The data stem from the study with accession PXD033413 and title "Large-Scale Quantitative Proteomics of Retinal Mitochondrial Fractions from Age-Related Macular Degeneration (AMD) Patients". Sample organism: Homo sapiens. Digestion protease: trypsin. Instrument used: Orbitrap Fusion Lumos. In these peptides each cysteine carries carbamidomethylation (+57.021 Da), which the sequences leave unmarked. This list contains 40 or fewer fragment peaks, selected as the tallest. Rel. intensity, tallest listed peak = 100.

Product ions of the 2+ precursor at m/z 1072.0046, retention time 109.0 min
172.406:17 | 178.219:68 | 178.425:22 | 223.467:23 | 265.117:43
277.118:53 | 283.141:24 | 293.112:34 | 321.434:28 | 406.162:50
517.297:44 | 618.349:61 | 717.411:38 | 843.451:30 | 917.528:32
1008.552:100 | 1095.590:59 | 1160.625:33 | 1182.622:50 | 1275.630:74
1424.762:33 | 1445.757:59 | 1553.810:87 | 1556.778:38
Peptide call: EYFEEGLDDQSIVTGLEAK
ID confidence: highly likely
Modified residues: none | Theoretical neutral mass: 2142.0005 Da | Precursor mass error: -2.7 ppm | Intensity explained: 51% | Backbone bonds with an ion: 8 of 18 | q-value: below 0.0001 | Organism: Homo sapiens | Precursor neutral mass: 2141.995 Da | Residues the ladder does not order: E1-Y2, F3-E5, G6-L7, D9-Q10, S11-I12, G15-K19
What each peak is:
265.117 → a2
277.118 → internal FE
293.112 → b2
406.162 → internal FEE
517.297 → y5
618.349 → y6
717.411 → y7
917.528 → y9
1160.625 → y11
1275.630 → y12
1445.757 → y14
1556.778 → y15-18